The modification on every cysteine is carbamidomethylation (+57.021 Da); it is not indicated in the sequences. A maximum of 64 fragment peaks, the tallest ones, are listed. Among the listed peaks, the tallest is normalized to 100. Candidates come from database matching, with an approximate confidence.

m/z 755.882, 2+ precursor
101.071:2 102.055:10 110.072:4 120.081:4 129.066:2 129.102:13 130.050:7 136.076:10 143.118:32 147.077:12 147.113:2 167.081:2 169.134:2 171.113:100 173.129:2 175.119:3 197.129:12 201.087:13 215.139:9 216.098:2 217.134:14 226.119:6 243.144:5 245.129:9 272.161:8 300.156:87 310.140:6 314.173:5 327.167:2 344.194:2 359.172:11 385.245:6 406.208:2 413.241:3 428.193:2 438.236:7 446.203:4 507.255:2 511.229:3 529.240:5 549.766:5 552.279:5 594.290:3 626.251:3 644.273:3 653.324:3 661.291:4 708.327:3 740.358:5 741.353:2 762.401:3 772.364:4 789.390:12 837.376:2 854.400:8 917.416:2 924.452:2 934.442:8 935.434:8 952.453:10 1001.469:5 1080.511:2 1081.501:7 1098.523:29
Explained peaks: 147.077 = y(1) | 310.140 = y(2) | 438.236 = y(3) | 552.279 = y(4) | 653.324 = y(5) | 740.358 = y(6) | 854.400 = y(7) | 1001.469 = y(8) | 1098.523 = y(9) | 549.766 = y(9)^2 | 171.113 = b(2) | 300.156 = b(3) | 413.241 = b(4) | 129.066 = y(1)-18 | 130.050 = y(1)-17 | 837.376 = y(7)-17 | 1080.511 = y(9)-18 | 1081.501 = y(9)-17 | 143.118 = a(2) | 272.161 = a(3) | 385.245 = a(4) | 201.087 = AE internal | 216.098 = TN internal | 217.134 = PF-28 internal | 243.144 = NK internal | 245.129 = PF internal | 314.173 = AEI internal | 344.194 = TNK internal | 359.172 = PFN internal | 406.208 = NKY internal | 446.203 = PFNS internal | 507.255 = TNKY internal | 661.291 = PFNSTN internal | 101.071 = imm Q | 102.055 = imm E | 120.081 = imm F | 136.076 = imm Y
Suggested sequence: VAEIPFNSTNKYQ
Estimated confidence: 99%
Modifications: none | Formula: C68H103N17O22 | Calculated monoisotopic mass: 1509.7464 Da | Share of listed intensity explained: 77% | Cleavages seen: 11 of 12 | Neutral mass: 1509.749 Da

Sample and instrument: The biological source of the sample is Homo sapiens. Conditions of this sample: run type: fraction series; material: post-mortem brain tissue; clinical group: dementia; fraction: ERLIC fraction 04. Note that fragmentation was by HCD.